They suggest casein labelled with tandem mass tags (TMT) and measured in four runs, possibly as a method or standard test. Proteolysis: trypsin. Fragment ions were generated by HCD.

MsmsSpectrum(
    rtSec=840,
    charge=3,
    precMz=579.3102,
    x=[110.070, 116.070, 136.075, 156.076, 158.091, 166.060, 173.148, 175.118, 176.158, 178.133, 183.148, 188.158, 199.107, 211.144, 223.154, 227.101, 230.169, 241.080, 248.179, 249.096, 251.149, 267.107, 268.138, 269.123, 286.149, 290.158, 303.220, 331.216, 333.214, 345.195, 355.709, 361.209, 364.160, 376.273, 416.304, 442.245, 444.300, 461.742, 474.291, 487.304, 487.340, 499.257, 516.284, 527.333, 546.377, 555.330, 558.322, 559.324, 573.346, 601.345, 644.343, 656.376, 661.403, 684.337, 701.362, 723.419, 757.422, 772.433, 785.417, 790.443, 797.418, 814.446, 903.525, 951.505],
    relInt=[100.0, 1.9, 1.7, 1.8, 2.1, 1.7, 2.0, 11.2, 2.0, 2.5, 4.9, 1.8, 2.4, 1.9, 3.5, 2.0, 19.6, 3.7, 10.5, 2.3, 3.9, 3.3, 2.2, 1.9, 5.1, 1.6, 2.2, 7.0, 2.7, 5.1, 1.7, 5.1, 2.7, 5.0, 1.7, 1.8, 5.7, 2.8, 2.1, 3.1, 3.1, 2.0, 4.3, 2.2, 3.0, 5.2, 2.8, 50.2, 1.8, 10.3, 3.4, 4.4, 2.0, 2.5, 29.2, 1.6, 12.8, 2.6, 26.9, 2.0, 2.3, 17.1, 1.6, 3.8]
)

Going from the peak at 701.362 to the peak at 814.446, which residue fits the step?
Measured gap 113.084 versus residue mass 113.084: a match to leucine or isoleucine (L/I).

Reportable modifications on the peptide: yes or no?
Yes. Reportable: a TMT 6/10/11-plex tag on the N-terminus.

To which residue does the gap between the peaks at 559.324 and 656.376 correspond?
Here the gap is 97.052, a match for proline (P) with its residue mass of 97.053.

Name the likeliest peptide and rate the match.
(tmt)-TLDPEHLGQGGVQR [almost certain, 99%]

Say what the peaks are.
immonium H at 110.070, y1-NH3 at 158.091, y1 at 175.118, int PE-CO at 199.107, int HL-CO at 223.154, int PE at 227.101, whole tag at 230.169, int EH-H2O at 249.096, int HL at 251.149, int EH at 267.107, y2-NH3 at 286.149, a1 at 303.220, b1 at 331.216, int PEH at 364.160, a2 at 416.304, b2 at 444.300, b6 2+ at 461.742, y5-NH3 at 499.257, y5 at 516.284, b3 at 559.324, y6 at 644.343, b4 at 656.376, y7-NH3 at 684.337, y7 at 701.362, a5 at 757.422, b5 at 785.417, y8-NH3 at 797.418, y8 at 814.446, y9 at 951.505

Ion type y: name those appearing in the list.
y1, y5, y6, y7, y8 and y9.

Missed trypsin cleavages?
No, none.

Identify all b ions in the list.
b1, b2, b3, b4, b5 and b6.